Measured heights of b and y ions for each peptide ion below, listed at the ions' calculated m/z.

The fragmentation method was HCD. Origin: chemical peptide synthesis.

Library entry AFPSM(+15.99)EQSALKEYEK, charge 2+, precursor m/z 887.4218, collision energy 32
147.113 27 y1
219.113 11 b2
276.155 18 y2
439.219 26 y3
568.261 26 y4
686.327 14 y11^2
696.356 30 y5
729.843 16 y12^2
778.369 100 y13^2
809.440 15 y6
851.903 6 y14^2
880.477 14 y7
967.509 23 y8
1095.568 16 y9
1206.582 4 b11
1224.611 17 y10
1371.646 5 y11
1458.678 8 y12
1555.731 12 y13

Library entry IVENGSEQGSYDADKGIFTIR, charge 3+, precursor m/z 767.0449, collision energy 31
175.119 34 y1
213.160 100 b2
288.203 11 y2
342.202 13 b3
389.251 23 y3
417.763 8 y7^2
510.795 9 y9^2
536.319 42 y4
568.309 6 y10^2
649.403 10 y5
649.841 10 y11^2
693.357 16 y12^2
706.425 60 y6
721.867 63 y13^2
785.897 34 y14^2
834.520 54 y7
850.418 36 y15^2
893.934 29 y16^2
922.445 51 y17^2
949.547 21 y8
979.466 55 y18^2
1020.584 38 y9
1043.987 63 y19^2
1093.522 14 y20^2
1135.611 32 y10
1298.674 19 y11
1385.706 15 y12
1442.727 37 y13
1570.786 8 y14
1699.829 5 y15

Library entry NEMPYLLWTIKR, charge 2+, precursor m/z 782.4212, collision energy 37
175.119 21 y1
244.093 80 b2
303.214 5 y2
375.133 23 b3
416.298 5 y3
472.186 1 b4
517.346 13 y4
546.832 2 y8^2
595.358 7 y9^2
703.425 35 y5
816.509 34 y6
929.593 27 y7
1092.656 20 y8
1189.709 100 y9
1320.750 10 y10

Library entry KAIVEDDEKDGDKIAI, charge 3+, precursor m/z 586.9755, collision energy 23
132.102 14 y1
200.139 11 b2
203.139 39 y2
313.223 12 b3
316.223 3 y3
366.200 2 y7^2
412.292 9 b4
430.248 17 y8^2
444.318 3 y4
494.769 100 y9^2
514.767 3 b9^2
541.334 5 b5
552.283 24 y10^2
559.345 2 y5
572.280 20 b10^2
600.791 2 b11^2
609.796 7 y11^2
616.366 12 y6
656.361 12 b6
658.304 11 b12^2
674.317 10 y12^2
722.352 25 b13^2
723.852 24 y13^2
731.393 21 y7
771.388 52 b7
778.894 43 b14^2
780.394 40 y14^2
814.412 17 b15^2
815.912 71 y15^2
859.488 2 y8
900.431 13 b8

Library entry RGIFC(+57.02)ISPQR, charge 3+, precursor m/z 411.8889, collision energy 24
175.119 9 y1
200.619 14 y3^2
237.645 5 b4^2
244.135 11 y4^2
303.178 5 y2
317.660 15 b5^2
327.214 16 b3
380.692 1 y6^2
400.230 92 y3
417.718 20 b7^2
474.282 49 b4
487.262 100 y4
600.346 33 y5
634.313 67 b5
747.397 16 b6
760.377 4 y6
834.429 2 b7